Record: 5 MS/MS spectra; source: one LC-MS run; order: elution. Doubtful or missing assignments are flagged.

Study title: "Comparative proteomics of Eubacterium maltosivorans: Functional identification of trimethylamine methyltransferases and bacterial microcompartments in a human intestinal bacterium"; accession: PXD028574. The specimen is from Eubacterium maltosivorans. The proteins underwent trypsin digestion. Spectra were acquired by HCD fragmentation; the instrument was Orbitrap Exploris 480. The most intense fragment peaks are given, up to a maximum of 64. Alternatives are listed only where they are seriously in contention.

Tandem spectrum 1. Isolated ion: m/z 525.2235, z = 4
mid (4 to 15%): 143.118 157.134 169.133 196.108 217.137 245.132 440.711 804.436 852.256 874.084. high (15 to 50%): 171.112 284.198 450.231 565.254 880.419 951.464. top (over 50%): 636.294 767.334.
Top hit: no reliable match
Some peaks fit a peptide that may have been co-isolated: VAIMADSTSR [z=2] - b2 171.112, b3 284.198, y4 450.231, y5 565.254, y6 636.294, y7 767.334, y8 880.419

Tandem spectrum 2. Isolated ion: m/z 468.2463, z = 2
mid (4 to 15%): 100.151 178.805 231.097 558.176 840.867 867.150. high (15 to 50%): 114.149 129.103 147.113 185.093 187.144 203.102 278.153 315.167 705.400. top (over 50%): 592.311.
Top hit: [+42.0106]-STLKADMK (0.75)
Annotation: {"y1-H2O": 129.103, "y1": 147.113, "a2": 203.102, "b2": 231.097, "y2": 278.153, "internal KAD": 315.167, "y5": 592.311, "y6": 705.400}

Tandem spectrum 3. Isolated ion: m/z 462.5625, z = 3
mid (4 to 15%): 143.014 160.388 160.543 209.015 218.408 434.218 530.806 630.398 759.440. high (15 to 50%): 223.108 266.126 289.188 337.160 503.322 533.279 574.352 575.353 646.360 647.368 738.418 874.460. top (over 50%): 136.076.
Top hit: SYNFDEIVDRK (0.75)
Annotation: {"Y immonium": 136.076, "a2": 223.108, "y5": 630.398, "y6": 759.440, "y7": 874.460}
Likely co-fragmented peptide: GHAAPVLYATLAAK [z=3] - b3 266.126, y3 289.188, b4 337.160, b5 434.218, y5 503.322, b6 533.279, y6 574.352

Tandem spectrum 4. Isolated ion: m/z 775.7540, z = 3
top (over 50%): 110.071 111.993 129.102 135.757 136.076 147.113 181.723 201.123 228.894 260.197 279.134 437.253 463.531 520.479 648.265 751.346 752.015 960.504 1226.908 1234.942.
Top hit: no reliable match

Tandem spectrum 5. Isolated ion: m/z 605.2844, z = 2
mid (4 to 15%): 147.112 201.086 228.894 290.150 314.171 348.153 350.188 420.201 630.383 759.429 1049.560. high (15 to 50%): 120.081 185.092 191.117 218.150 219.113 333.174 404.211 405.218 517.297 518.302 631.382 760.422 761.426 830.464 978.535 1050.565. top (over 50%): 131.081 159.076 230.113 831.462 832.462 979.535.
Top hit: unassigned
Some peaks fit a peptide that may have been co-isolated: SAAFAEILADAK [z=2] - y1 147.112, b2 159.076, y2 218.150, b3 230.113, y3 333.174, y4 404.211, y5 517.297, y6 630.383, y7 759.429, y8 830.464